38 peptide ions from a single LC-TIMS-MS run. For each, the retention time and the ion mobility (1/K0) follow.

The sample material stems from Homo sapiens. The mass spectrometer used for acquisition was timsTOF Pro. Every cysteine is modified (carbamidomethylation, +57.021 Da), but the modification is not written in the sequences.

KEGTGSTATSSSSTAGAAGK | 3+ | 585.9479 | 3.8 min | 0.897
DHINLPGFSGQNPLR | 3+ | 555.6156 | 63.3 min | 0.836
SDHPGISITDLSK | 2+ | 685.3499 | 45.0 min | 0.985
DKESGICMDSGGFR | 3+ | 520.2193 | 38.9 min | 0.809
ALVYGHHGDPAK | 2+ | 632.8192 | 14.9 min | 0.932
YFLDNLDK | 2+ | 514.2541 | 55.4 min | 0.860
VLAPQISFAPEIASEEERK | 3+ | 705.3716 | 67.3 min | 0.982
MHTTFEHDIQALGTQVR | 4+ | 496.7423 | 51.9 min | 0.811
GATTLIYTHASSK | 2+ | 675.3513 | 29.0 min | 0.990
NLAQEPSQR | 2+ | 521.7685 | 18.2 min | 0.838
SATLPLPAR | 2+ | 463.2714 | 42.5 min | 0.802
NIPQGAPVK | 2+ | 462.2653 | 26.0 min | 0.795
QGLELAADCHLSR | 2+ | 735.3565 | 41.2 min | 1.042
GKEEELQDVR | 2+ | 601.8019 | 21.9 min | 0.899
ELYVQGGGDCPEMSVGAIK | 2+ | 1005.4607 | 60.2 min | 1.162
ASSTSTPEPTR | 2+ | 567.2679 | 15.1 min | 0.855
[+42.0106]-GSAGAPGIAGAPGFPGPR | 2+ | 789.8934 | 34.1 min | 1.028
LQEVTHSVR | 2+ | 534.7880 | 18.0 min | 0.888
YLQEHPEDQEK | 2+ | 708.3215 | 18.7 min | 0.982
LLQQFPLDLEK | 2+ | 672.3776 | 72.1 min | 1.018
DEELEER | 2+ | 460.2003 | 19.3 min | 0.813
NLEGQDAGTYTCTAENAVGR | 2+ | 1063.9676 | 47.4 min | 1.189
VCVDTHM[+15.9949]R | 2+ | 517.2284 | 13.0 min | 0.850
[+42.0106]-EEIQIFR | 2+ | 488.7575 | 53.7 min | 0.805
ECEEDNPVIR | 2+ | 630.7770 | 30.3 min | 0.935
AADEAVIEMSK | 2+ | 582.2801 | 38.8 min | 0.884
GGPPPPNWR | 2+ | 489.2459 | 29.6 min | 0.795
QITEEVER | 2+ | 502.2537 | 24.5 min | 0.865
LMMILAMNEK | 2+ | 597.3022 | 68.0 min | 0.917
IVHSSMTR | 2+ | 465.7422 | 2.0 min | 0.804
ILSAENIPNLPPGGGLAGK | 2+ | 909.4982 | 67.7 min | 1.147
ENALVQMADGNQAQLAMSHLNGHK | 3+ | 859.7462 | 60.6 min | 0.990
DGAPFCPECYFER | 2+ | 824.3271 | 71.5 min | 1.027
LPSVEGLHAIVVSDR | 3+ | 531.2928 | 62.0 min | 0.790
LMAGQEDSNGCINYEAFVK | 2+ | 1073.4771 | 64.0 min | 1.181
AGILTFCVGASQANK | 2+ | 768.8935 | 61.4 min | 1.033
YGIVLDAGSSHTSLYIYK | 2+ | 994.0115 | 65.7 min | 1.294
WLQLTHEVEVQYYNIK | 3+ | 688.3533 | 70.9 min | 0.972